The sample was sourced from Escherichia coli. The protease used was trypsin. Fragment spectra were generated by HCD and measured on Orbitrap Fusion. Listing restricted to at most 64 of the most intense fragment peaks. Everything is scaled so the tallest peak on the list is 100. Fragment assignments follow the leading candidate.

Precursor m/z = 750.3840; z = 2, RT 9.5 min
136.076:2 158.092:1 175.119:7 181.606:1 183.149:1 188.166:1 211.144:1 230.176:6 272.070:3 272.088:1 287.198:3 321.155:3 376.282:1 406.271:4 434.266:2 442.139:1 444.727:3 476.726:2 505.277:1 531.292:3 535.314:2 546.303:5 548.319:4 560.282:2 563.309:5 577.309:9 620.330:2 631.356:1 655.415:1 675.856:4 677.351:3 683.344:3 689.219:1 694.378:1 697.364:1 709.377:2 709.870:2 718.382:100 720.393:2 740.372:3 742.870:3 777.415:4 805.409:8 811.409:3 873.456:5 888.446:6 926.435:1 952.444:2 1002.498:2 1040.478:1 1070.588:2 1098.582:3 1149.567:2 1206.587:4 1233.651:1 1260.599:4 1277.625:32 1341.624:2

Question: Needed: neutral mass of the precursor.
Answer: M = (m/z − 1.00728) × 2 = 1498.753 Da.

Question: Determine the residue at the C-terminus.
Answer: The residue is arginine (R).

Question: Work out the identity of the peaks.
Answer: 718.382: parent-64^2, 805.409: b6, 175.119: y1, 888.446: b7-64, 563.309: b3, 777.415: a6, 548.319: y4, 406.271: a2, 321.155: y2-17, 531.292: y4-17, 1098.582: b9-64, 287.198: b1, 677.351: b5, 434.266: b2, 535.314: a3, 620.330: b4, 952.444: b7, 136.076: Imm-Y, 158.092: y1-17

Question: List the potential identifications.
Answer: [+229.1629]-GFEGGQM[+15.9949]PLYR, probability 99%